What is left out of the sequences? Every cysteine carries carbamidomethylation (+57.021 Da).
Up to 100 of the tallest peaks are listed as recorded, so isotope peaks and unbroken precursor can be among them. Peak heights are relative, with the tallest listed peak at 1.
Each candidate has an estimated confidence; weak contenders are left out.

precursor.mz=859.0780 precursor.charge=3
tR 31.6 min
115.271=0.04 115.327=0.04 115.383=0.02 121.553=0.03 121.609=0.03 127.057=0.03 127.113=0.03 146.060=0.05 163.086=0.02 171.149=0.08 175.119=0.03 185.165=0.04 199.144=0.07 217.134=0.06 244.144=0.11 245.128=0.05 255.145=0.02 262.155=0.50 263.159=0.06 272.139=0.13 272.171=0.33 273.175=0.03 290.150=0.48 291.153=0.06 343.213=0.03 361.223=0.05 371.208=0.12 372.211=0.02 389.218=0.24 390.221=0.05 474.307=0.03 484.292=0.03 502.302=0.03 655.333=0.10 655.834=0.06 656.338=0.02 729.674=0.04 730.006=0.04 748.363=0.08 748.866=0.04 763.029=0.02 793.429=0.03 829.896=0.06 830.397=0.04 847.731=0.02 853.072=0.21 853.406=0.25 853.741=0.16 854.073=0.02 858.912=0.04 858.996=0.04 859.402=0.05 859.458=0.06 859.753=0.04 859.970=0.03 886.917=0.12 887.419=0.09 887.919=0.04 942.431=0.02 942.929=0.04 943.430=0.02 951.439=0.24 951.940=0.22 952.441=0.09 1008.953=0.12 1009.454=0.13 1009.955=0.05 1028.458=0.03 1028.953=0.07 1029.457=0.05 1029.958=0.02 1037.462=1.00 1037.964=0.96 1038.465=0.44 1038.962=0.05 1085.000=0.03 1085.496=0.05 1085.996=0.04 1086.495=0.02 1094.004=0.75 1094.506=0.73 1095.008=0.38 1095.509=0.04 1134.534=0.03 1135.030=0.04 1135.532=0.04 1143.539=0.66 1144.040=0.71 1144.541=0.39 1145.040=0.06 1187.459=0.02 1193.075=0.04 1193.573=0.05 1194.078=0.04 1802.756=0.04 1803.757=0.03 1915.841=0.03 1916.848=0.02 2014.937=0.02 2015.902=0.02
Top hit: W[Trp->Kynurenin]VVIGDENYGEGSSREHAALEPR
Confidence: fairly high, 90%
Mods: oxidation to kynurenine on W1 | Molecular formula: C110H167N33O39 | Theoretical neutral mass: 2574.2099 Da | Mass error: +0.9 ppm | Share of listed intensity explained: 92% | Bonds covered: 13 of 22 | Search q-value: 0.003 | Source protein: Aconitate hydratase, mitochondrial (ACO2, Q99798) | Precursor neutral mass: 2574.212 Da | Order not fixed by the main ion series: G10-E11, G12-E16, H17-E21
Fragment annotation: a1 = 163.086, internal VV-CO = 171.149, y1 = 175.119, internal VV = 199.144, y2-NH3 = 255.145, a2 = 262.155, a2 M+1 = 263.159, b2-H2O = 272.139, y2 = 272.171, y2 M+1 = 273.175, b2 = 290.150, b2 M+1 = 291.153, a3 = 361.223, b3-H2O = 371.208, b3-H2O M+1 = 372.211, b3 = 389.218, b3 M+1 = 390.221, a4 = 474.307, b4-H2O = 484.292, b4 = 502.302, y12 2+ = 655.333, y12 2+ M+1 = 655.834, y12 2+ M+2 = 656.338, y20 3+ = 729.674, y20 3+ M+1 = 730.006, y14 2+ = 748.363, y14 2+ M+1 = 748.866, y7 = 793.429, y15 2+ = 829.896, y15 2+ M+1 = 830.397, p-H2O 3+ = 853.072, p-H2O 3+ M+1 = 853.406, p-H2O 3+ M+2 = 853.741, p-H2O 3+ M+3 = 854.073, y16 2+ = 886.917, y16 2+ M+1 = 887.419, y16 2+ M+2 = 887.919, y17-H2O 2+ = 942.431, y17-NH3 2+ = 942.929, y17-NH3 2+ M+1 = 943.430, y17 2+ = 951.439, y17 2+ M+1 = 951.940, y17 2+ M+2 = 952.441, y18 2+ = 1008.953, y18 2+ M+1 = 1009.454, y18 2+ M+2 = 1009.955, y19-H2O 2+ = 1028.458, y19-NH3 2+ = 1028.953, y19-NH3 2+ M+1 = 1029.457, y19-NH3 2+ M+2 = 1029.958, y19 2+ = 1037.462, y19 2+ M+1 = 1037.964, y19 2+ M+2 = 1038.465, y19 2+ M+3 = 1038.962, y20-H2O 2+ = 1085.000, y20-NH3 2+ = 1085.496, y20-NH3 2+ M+1 = 1085.996, y20-NH3 2+ M+2 = 1086.495, y20 2+ = 1094.004, y20 2+ M+1 = 1094.506, y20 2+ M+2 = 1095.008, y20 2+ M+3 = 1095.509, y21-H2O 2+ = 1134.534, y21-H2O 2+ M+1 = 1135.030, y21-H2O 2+ M+2 = 1135.532, y21 2+ = 1143.539, y21 2+ M+1 = 1144.040, y21 2+ M+2 = 1144.541, y21 2+ M+3 = 1145.040, y22 2+ = 1193.075, y22 2+ M+1 = 1193.573, y22 2+ M+2 = 1194.078

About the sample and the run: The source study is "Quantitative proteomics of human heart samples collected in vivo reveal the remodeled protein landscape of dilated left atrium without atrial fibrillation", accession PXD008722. Source organism: Homo sapiens. The sample: material: right atrium biopsy; clinical group: mitral valve regurgitation; fraction: 7. Digestion of the proteins employed trypsin. The instrument in this experiment was Q Exactive; ions were fragmented by HCD.